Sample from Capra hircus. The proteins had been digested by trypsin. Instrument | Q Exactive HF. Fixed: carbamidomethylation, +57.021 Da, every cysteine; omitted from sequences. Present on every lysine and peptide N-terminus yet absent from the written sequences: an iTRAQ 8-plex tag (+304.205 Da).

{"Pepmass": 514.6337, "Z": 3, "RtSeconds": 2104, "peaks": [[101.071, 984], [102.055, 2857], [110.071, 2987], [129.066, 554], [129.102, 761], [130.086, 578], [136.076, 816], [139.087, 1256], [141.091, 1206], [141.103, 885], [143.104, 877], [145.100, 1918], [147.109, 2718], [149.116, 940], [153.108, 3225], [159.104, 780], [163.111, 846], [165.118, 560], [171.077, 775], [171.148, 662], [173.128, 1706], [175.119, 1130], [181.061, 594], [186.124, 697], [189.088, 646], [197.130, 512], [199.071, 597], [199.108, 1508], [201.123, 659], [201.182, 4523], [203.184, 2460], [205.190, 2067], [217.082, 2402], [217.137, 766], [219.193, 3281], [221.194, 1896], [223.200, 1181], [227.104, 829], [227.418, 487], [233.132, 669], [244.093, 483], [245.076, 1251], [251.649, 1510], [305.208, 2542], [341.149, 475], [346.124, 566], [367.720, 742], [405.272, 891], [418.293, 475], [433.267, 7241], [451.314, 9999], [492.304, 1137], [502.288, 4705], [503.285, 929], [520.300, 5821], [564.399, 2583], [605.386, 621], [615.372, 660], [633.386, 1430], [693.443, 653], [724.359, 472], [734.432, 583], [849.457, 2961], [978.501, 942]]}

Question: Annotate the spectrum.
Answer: 451.314 [y(1) +K]; 564.399 [y(2) +L]; 693.443 [y(3) +E]; 433.267 [b(1) +Q]; 520.300 [b(2) +S]; 633.386 [b(3) +I]; 734.432 [b(4) +T]; 849.457 [b(5) +D]; 978.501 [b(6) +E]; 503.285 [y(6)-NH3 2+]; 502.288 [b(2)-H2O]; 615.372 [b(3)-H2O]; 405.272 [a(1)]; 492.304 [a(2)]; 605.386 [a(3)]; 346.124 [internal TDE]; 101.071 [imm(Q)]; 102.055 [imm(E)]

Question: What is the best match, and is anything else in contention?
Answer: QSITDELK
Reliability: almost certain, 99%

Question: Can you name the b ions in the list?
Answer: b1, b2, b3, b4, b5 and b6.